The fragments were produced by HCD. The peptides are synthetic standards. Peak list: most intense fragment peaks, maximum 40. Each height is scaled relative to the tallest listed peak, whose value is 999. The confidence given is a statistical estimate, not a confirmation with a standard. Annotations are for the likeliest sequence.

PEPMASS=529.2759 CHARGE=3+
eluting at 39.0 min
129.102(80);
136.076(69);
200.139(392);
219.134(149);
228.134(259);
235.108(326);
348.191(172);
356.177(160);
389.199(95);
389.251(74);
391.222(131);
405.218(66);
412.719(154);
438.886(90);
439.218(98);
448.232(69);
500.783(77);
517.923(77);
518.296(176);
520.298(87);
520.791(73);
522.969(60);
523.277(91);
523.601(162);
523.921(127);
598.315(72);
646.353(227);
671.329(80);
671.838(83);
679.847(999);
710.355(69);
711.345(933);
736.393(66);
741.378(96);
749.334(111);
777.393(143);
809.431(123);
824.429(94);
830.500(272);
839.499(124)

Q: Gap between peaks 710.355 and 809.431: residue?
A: A residue mass of 99.068, that of valine (V), matches the observed gap of 99.076.

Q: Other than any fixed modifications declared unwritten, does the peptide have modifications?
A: No reportable modification.

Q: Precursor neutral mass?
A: 1584.806 Da; that is (m/z − 1.00728) times 3.

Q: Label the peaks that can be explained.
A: 679.85 [y10²⁺]; 200.14 [a2]; 228.13 [b2]; 646.35 [y5]; 518.30 [y4]; 523.60 [prec-NH3³⁺]; 777.39 [y6]; 809.43 [b6]; 389.20 [y6²⁺]; 523.28 [prec-H2O³⁺]; 671.33 [y10-NH3²⁺]; 389.25 [y3]; 598.32 [y9²⁺]; 136.08 [imm(Y)]; 710.36 [b5]; 736.39 [y11²⁺]; 405.22 [b6²⁺]

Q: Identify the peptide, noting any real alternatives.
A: NLYRYVMQETIR (confident, 99%)

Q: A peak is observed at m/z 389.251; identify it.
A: The ion observed at m/z 389.251 is y3. It represents the last 3 residues (TIR), charge 1+.

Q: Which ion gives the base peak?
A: The peak at m/z 679.847 is assigned to y10²⁺, which represents the last 10 residues (YRYVMQETIR), charge 2+.